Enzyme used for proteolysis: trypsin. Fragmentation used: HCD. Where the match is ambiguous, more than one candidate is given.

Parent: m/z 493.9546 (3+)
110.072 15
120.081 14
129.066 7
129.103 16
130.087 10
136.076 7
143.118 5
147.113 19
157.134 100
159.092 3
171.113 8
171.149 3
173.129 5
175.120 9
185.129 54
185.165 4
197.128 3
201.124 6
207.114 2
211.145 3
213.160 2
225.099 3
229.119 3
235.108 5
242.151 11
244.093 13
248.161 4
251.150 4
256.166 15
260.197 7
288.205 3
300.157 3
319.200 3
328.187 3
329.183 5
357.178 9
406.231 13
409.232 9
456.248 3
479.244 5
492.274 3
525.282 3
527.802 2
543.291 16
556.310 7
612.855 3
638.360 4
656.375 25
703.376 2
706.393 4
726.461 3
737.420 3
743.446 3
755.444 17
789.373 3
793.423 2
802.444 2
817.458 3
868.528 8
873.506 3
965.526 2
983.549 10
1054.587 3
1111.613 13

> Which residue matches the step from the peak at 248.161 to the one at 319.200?
A gap of 71.039 fits alanine (A), residue mass 71.037.

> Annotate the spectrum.
m/z 147.113: y1
m/z 248.161: y2
m/z 319.200: y3
m/z 406.231: y4
m/z 543.291: y5
m/z 656.375: y6
m/z 755.444: y7
m/z 868.528: y8
m/z 983.549: y9
m/z 1054.587: y10
m/z 527.802: y10(2+)
m/z 1111.613: y11
m/z 556.310: y11(2+)
m/z 612.855: y12(2+)
m/z 185.129: b2
m/z 256.166: b3
m/z 129.103: y1-H2O
m/z 130.087: y1-NH3
m/z 525.282: y5-H2O
m/z 638.360: y6-H2O
m/z 157.134: a2
m/z 129.066: int GA
m/z 143.118: int LG-CO
m/z 171.113: int LG
m/z 185.165: int LV-CO
m/z 201.124: int DL-CO
m/z 213.160: int LV
m/z 225.099: int HS
m/z 229.119: int DL
m/z 242.151: int ALG
m/z 244.093: int GAD
m/z 251.150: int LH
m/z 300.157: int ADL
m/z 328.187: int DLV
m/z 357.178: int LGAD
m/z 110.072: imm(H)

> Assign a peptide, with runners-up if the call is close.
1. ALALGADLVLHSATK, high

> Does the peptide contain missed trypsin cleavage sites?
No site was missed.

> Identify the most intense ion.
m/z 157.134 is assigned as a2, that is, the first 2 residues (AL), charge 1+, minus CO.